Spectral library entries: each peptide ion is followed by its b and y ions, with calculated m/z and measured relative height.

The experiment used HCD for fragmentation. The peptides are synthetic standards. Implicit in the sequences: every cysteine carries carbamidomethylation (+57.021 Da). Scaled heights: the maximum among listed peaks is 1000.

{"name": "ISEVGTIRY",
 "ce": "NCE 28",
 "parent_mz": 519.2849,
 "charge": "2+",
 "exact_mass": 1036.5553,
 "productMz": [609.336, 201.123, 924.479, 708.404, 837.446, 330.166, 552.314, 338.182, 451.266, 429.234, 182.081, 354.706, 419.227, 305.171, 462.743, 428.748, 486.256, 856.489, 276.661, 587.304, 700.388],
 "intensity": [1000, 724, 640, 472, 458, 399, 128, 127, 122, 102, 48, 31, 30, 29, 27, 25, 10, 9, 5, 4, 2],
 "ion": ["y5", "b2", "y8", "y6", "y7", "b3", "y4", "y2", "y3", "b4", "y1", "y6++", "y7++", "y5++", "y8++", "b8++", "b5", "b8", "y4++", "b6", "b7"]}

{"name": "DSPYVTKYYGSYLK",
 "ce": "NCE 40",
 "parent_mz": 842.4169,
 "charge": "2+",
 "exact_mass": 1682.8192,
 "productMz": [147.113, 260.197, 567.314, 730.377, 893.440, 1122.583, 463.182, 1021.535, 300.119, 510.292, 423.260, 1221.651, 562.251, 203.066, 663.298, 1384.715],
 "intensity": [1000, 685, 582, 570, 561, 459, 403, 314, 302, 253, 242, 169, 141, 131, 70, 61],
 "ion": ["y1", "y2", "y5", "y6", "y7", "y9", "b4", "y8", "b3", "y4", "y3", "y10", "b5", "b2", "b6", "y11"]}

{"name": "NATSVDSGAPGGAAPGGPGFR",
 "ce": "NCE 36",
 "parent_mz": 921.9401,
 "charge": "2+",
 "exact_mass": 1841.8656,
 "productMz": [1040.527, 687.357, 1370.645, 1255.618, 186.087, 1168.586, 758.394, 1111.564, 943.474, 476.262, 886.453, 1556.745, 175.119, 287.135, 1469.713, 533.283, 829.432, 590.305, 520.767, 374.167, 1657.793, 322.187, 803.353, 556.286, 379.209],
 "intensity": [1000, 329, 188, 177, 145, 137, 103, 87, 66, 56, 55, 50, 48, 45, 44, 40, 31, 27, 17, 16, 12, 10, 9, 6, 5],
 "ion": ["y12", "y7", "y16", "y15", "b2", "y14", "y8", "y13", "y11", "y4", "y10", "y18", "y1", "b3", "y17", "y5", "y9", "y6", "y12++", "b4", "y19", "y2", "b9", "y13++", "y3"]}

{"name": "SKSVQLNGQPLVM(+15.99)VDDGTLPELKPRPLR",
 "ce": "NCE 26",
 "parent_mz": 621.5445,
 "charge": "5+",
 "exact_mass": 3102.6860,
 "productMz": [721.405, 553.346, 803.949, 651.359, 618.336, 369.233, 688.922, 746.436, 942.500, 530.293, 853.483, 407.725, 609.888, 643.377, 216.134, 927.001, 402.235, 757.420, 660.411, 471.754, 814.442, 569.325, 689.054, 406.928, 440.298, 976.535, 520.280, 536.302, 626.356, 175.119, 379.214, 265.650, 504.819, 459.617, 497.960, 576.822, 699.874, 1081.604, 319.708, 322.192, 303.166],
 "intensity": [1000, 539, 143, 137, 125, 122, 122, 98, 97, 92, 88, 81, 68, 67, 63, 50, 50, 47, 41, 41, 38, 34, 33, 26, 26, 25, 24, 23, 19, 18, 17, 14, 14, 12, 12, 11, 10, 9, 9, 8, 7],
 "ion": ["y19+++", "y9++", "y14++", "y17+++", "y16+++", "y9+++", "y12++", "y13++", "b9", "b5", "y15++", "b8++", "y10++", "b6", "b2", "y16++", "b4", "b7", "y11++", "b9++", "b8", "y15+++", "y18+++", "y10+++", "y7++", "y17++", "b10++", "y14+++", "b12++", "y1", "b7++", "b5++", "y8++", "y12+++", "y13+++", "b11++", "b13++", "y19++", "y5++", "b6++", "b3"]}

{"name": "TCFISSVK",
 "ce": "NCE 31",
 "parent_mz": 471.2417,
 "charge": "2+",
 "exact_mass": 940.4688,
 "productMz": [680.398, 262.086, 533.329, 420.245, 840.428, 147.113, 420.718, 333.213, 246.181, 409.154],
 "intensity": [1000, 369, 355, 354, 173, 166, 98, 96, 95, 66],
 "ion": ["y6", "b2", "y5", "y4", "y7", "y1", "y7++", "y3", "y2", "b3"]}

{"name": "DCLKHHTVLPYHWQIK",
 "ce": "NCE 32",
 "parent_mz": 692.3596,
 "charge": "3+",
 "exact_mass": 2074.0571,
 "productMz": [971.510, 147.113, 711.388, 711.394, 486.259, 276.065, 496.243, 574.335, 446.708, 1084.594, 260.197, 874.457, 552.785, 751.372, 542.801, 1104.562, 991.478, 1183.662, 356.200, 601.311, 682.843, 844.412],
 "intensity": [1000, 756, 426, 426, 419, 412, 358, 351, 316, 251, 215, 215, 210, 201, 147, 135, 134, 100, 98, 97, 91, 84],
 "ion": ["y7", "y1", "y11++", "y5", "y7++", "b2", "b8++", "y4", "b7++", "y8", "y2", "y6", "b9++", "b12++", "y8++", "b9", "b8", "y9", "y5++", "b10++", "b11++", "b13++"]}

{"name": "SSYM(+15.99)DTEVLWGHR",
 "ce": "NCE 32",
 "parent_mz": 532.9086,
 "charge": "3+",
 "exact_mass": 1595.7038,
 "productMz": [555.279, 369.199, 668.363, 175.119, 630.296, 767.431, 175.071, 1112.548, 711.827, 334.685, 896.474, 556.778, 278.143, 312.178, 997.521, 830.287, 929.356, 338.135, 485.170, 384.219, 499.264, 600.197, 701.245, 185.103, 156.593],
 "intensity": [1000, 644, 494, 266, 210, 167, 134, 117, 117, 103, 99, 94, 92, 77, 75, 63, 45, 38, 38, 36, 31, 30, 22, 15, 14],
 "ion": ["y4", "y3", "y5", "y1", "y10++", "y6", "b2", "y9", "y11++", "y5++", "y7", "y9++", "y4++", "y2", "y8", "b7", "b8", "b3", "b4", "y6++", "y8++", "b5", "b6", "y3++", "y2++"]}

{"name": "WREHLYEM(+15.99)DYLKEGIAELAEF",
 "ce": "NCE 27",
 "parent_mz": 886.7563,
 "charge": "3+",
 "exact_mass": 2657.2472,
 "productMz": [1090.510, 887.416, 1182.570, 1147.052, 1025.988, 166.086, 295.129, 990.470, 720.306, 776.848, 366.166, 722.373, 638.774],
 "intensity": [1000, 615, 614, 369, 361, 337, 258, 248, 198, 181, 144, 142, 132],
 "ion": ["b17++", "y15++", "b19++", "b18++", "b16++", "y1", "y2", "b15++", "b10++", "b11++", "y3", "b5", "b9++"]}

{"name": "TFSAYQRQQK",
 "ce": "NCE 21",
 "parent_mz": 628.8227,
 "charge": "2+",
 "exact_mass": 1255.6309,
 "productMz": [504.765, 249.123, 1008.522, 850.453, 687.390, 1110.533, 147.113, 578.299, 921.490, 555.770, 336.155, 854.416, 559.331, 403.230, 461.249, 407.193, 425.730],
 "intensity": [1000, 373, 355, 276, 240, 182, 165, 148, 129, 87, 76, 66, 59, 54, 53, 53, 44],
 "ion": ["y8++", "b2", "y8", "y6", "y5", "b9", "y1", "y9++", "y7", "b9++", "b3", "b7", "y4", "y3", "y7++", "b4", "y6++"]}

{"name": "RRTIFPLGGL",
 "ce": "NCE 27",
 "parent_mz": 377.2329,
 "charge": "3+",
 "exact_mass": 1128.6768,
 "productMz": [499.798, 471.288, 337.708, 132.102, 386.235, 442.777, 189.123, 674.410, 246.145, 264.174, 207.632, 771.462, 527.341, 157.108],
 "intensity": [1000, 728, 598, 472, 459, 341, 248, 98, 41, 26, 20, 19, 9, 6],
 "ion": ["b9++", "b8++", "b5++", "y1", "b6++", "b7++", "y2", "b5", "y3", "b4++", "b3++", "b6", "b4", "b2++"]}

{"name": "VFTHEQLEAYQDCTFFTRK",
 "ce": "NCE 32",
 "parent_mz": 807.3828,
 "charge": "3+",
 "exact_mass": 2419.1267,
 "productMz": [1055.516, 1074.504, 147.113, 959.477, 799.446, 984.479, 698.398, 855.436, 1202.562, 742.352, 551.330, 1059.467, 968.449, 614.293, 480.242, 601.785],
 "intensity": [1000, 923, 845, 712, 662, 661, 649, 589, 475, 411, 360, 324, 287, 287, 236, 233],
 "ion": ["b9", "y8", "y1", "y7", "y6", "b8", "y5", "b7", "y9", "b6", "y4", "b17++", "y15++", "b5", "y7++", "y9++"]}

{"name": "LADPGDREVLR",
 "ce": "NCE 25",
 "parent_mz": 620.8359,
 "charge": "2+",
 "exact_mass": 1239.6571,
 "productMz": [471.262, 336.711, 175.119, 672.415, 1066.553, 528.775, 569.257, 387.271, 854.400, 300.155, 185.128, 564.294, 516.314, 394.225, 288.203],
 "intensity": [1000, 32, 17, 11, 10, 10, 8, 6, 5, 5, 3, 3, 3, 2, 1],
 "ion": ["y8++", "y5++", "y1", "y5", "b10", "y9++", "b6", "y3", "b8", "b3", "b2", "y10++", "y4", "y6++", "y2"]}

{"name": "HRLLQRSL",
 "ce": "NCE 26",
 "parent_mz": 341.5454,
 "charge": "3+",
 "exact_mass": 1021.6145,
 "productMz": [443.285, 503.294, 110.071, 147.587, 294.167, 375.235, 616.378, 204.129, 260.671, 324.701, 407.251, 729.462, 219.134, 520.335, 402.751, 132.102, 446.267, 252.150, 648.394, 308.692, 365.235],
 "intensity": [1000, 964, 501, 277, 234, 223, 199, 180, 163, 138, 132, 116, 87, 85, 77, 74, 46, 33, 33, 24, 13],
 "ion": ["y7++", "y4", "imm. H", "b2++", "b2", "y3", "y5", "b3++", "b4++", "b5++", "b3", "y6", "y2", "b4", "b6++", "y1", "b7++", "y4++", "b5", "y5++", "y6++"]}

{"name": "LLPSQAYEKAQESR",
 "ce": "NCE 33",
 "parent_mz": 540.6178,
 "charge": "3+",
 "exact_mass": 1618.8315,
 "productMz": [697.339, 648.813, 227.175, 590.289, 605.297, 519.252, 175.119, 262.151, 718.384, 1010.490, 1081.527, 847.427, 753.881, 505.749, 391.194, 359.696, 424.217],
 "intensity": [1000, 420, 211, 151, 150, 143, 138, 134, 106, 79, 76, 71, 64, 61, 49, 48, 44],
 "ion": ["y12++", "y11++", "b2", "y5", "y10++", "y4", "y1", "y2", "y6", "y8", "y9", "y7", "y13++", "y8++", "y3", "y6++", "y7++"]}